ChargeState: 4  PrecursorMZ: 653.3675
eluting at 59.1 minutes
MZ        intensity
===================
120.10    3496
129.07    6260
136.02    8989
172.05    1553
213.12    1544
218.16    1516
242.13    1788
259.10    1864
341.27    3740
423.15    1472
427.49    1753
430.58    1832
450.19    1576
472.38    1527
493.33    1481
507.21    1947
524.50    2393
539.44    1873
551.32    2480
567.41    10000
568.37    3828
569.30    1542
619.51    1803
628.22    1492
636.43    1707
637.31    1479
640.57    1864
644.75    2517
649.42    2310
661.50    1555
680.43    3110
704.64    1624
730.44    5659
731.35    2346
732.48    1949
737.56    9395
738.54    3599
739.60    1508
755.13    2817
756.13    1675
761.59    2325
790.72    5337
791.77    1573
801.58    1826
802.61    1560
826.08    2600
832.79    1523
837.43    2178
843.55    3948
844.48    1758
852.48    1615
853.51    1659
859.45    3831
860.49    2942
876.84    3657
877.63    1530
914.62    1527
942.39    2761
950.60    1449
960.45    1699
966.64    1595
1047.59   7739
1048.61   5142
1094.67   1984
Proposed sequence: RLAPEYETAATSLLKNDPPVLLAK - high
Formula: C118H196N30O36
Calculated mass: 2609.4429 Da
Precursor error: -0.7 ppm
Labelled peaks: 129.07: a(1) or y(1)-H2O; 136.02: immonium Y; 218.16: y(2); 341.27: b(3); 567.41: b(5); 568.37: b(5) 13C; 640.57: y(6); 704.64: y(13)^2+; 730.44: b(6); 731.35: b(6) 13C; 737.56: y(7); 738.54: y(7) 13C; 755.13: y(14)^2+; 790.72: y(15)^2+; 826.08: y(16)^2+; 852.48: y(8); 859.45: b(7); 876.84: y(17)^2+; 960.45: b(8); 966.64: y(9); 1094.67: y(10)

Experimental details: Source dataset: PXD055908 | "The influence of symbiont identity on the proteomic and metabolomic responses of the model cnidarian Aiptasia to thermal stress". Taxon: Exaiptasia diaphana. Experimental condition: material: host tissue fraction (symbionts removed). The proteins had been digested by trypsin. Setup: Orbitrap Fusion Lumos, HCD. Fragment m/z values are accurate only to about 0.5.